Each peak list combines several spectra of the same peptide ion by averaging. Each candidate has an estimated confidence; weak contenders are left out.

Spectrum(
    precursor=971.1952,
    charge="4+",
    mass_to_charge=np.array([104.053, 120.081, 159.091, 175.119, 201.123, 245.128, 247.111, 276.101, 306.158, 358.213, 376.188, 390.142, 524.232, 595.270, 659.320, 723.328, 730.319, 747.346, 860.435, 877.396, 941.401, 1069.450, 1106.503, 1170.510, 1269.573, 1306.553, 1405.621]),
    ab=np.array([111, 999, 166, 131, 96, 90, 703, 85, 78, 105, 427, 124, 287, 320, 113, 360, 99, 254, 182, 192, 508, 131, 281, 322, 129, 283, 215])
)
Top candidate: SGM(ox)N(deam)PFLLDSEDVFIDLLTDSGTGAVTQSMQAAM(ox)MR
Conf.: medium
Runners-up: SGM(ox)N(deam)PFLLDSEDVFIDLLTDSGTGAVTQSMQAAMM(ox)R [very low]
From protein: Tryptophanase (tnaA, P0A853)
Protein positions: 34-69
Species: Escherichia coli
Annotated peaks, assuming the first: 175.119 y1 | 306.158 y2 | 524.232 y4 | 595.270 y5 | 723.328 y6 | 941.401 y8 | 1069.450 y9 | 1170.510 y10 | 1269.573 y11 | 659.320 y6-CH4SO | 877.396 y8-CH4SO | 1106.503 y10-CH4SO | 201.123 internal VT | 245.128 internal PF | 358.213 internal PFL | 376.188 internal FID | 104.053 Imm-M | 120.081 Imm-F

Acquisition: Species sampled: Escherichia coli. Acquired with HCD fragmentation.